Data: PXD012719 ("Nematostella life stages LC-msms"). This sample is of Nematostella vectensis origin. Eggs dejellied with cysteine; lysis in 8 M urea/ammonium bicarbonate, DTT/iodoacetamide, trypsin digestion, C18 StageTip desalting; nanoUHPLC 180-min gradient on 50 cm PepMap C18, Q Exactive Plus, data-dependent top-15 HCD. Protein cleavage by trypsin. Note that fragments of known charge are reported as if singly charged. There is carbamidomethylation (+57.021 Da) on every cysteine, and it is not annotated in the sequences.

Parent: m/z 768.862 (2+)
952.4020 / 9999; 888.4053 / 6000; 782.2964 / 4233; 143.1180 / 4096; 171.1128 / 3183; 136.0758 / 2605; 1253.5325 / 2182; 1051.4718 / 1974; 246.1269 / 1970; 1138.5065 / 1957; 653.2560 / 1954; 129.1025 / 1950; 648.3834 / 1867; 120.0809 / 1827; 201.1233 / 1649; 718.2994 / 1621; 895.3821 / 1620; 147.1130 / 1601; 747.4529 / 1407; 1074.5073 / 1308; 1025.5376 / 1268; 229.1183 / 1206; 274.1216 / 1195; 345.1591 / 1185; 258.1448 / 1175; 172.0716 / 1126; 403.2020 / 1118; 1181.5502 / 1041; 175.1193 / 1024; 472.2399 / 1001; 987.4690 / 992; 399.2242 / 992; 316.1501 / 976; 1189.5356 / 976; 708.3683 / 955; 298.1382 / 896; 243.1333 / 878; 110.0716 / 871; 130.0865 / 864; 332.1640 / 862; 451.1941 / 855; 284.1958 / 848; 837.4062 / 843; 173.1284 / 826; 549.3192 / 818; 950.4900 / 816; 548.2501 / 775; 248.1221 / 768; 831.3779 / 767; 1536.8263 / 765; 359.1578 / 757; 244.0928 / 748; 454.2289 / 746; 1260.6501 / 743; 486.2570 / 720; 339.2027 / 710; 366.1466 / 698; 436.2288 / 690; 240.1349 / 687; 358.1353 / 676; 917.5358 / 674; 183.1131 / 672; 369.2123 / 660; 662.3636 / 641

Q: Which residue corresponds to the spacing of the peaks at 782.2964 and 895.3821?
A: Observed 113.0857, residue mass 113.0841, matched to leucine or isoleucine (L/I).

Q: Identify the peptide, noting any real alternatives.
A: GILDSVGIESDM[Oxidation]ER
P(correct): 99%
Not ruled out: none close

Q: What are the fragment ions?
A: 143.1180: a2 | 171.1128: b2 | 175.1193: y1 | 284.1958: b3 | 298.1382: int(LDS-H2O) | 316.1501: int(LDS) | 359.1578: int(DSVG) | 399.2242: b4 | 451.1941: y3 | 486.2570: b5 | 653.2560: y5 | 718.2994: y6-CH4SO | 782.2964: y6 | 888.4053: y8-CH4SO | 895.3821: y7 | 952.4020: y8 | 987.4690: y9-CH4SO | 1051.4718: y9 | 1074.5073: y10-CH4SO | 1138.5065: y10 | 1189.5356: y11-CH4SO | 1253.5325: y11

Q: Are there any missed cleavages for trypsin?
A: None present.

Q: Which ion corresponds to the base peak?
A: The annotation at m/z 952.4020 is y8, which stands for the last 8 residues (GIESDMER), charge 1+.